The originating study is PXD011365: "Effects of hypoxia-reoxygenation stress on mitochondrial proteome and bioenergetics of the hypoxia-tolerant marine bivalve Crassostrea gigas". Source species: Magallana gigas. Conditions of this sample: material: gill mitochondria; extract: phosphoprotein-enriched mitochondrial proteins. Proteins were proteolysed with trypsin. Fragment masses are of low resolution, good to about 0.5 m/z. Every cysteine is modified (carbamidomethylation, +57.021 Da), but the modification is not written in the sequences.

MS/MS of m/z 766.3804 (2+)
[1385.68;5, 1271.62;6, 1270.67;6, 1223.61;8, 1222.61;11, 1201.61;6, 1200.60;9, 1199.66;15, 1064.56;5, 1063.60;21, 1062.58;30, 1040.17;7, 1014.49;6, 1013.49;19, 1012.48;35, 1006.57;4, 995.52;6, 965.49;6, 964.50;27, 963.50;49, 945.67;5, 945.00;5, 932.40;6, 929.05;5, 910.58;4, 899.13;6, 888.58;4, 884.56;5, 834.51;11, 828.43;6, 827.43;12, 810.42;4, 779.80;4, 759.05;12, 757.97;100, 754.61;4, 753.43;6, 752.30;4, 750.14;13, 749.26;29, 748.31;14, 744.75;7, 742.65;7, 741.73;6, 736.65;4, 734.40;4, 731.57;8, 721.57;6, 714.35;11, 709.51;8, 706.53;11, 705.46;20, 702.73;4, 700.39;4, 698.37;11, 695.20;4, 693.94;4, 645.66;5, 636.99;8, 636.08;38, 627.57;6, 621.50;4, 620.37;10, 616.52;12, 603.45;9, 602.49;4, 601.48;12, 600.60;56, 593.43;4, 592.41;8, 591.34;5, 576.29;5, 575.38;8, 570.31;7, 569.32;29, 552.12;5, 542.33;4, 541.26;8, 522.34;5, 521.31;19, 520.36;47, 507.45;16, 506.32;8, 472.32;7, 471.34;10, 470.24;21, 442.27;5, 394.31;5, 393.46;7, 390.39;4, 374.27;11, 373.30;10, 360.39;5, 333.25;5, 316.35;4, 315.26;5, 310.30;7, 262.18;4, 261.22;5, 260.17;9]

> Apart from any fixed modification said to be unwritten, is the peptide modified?
None to report.

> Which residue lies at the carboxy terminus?
K = lysine.

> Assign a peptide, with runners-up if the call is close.
- NFAHVEEGQPIYK 99%

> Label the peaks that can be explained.
  600.60 y10(2+)
  963.50 y8
  520.36 y4
  636.08 y11(2+)
  1012.48 b9
  1062.58 y9
  569.32 b5
  964.50 y8+i
  470.24 b4
  1063.60 y9+i
  705.46 y6
  1013.49 b9+i
  521.31 y4+i
  1199.66 y10
  827.43 b7
  834.51 y7
  706.53 y6+i
  698.37 b6
  1222.61 b11
  1200.60 y10+i
  1223.61 b11+i
  541.26 a5
  570.31 b5+i
  310.30 y2
  828.43 b7+i
  995.52 b9-NH3
  1270.67 y11
  1385.68 b12
  442.27 a4
  333.25 b3
  315.26 b3-H2O
  884.56 b8
  262.18 b2
  810.42 b7-NH3

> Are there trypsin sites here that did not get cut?
No, none.

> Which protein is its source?
Sodium/glucose cotransporter (Q5QGY5), residues 579 to 591; it is shared, with other genes numbering 1.

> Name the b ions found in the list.
b2, b3, b4, b5, b6, b7, b8, b9, b11 and b12.

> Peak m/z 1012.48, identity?
m/z 1012.48 is b9: the first 9 residues (NFAHVEEGQ), charge 1+.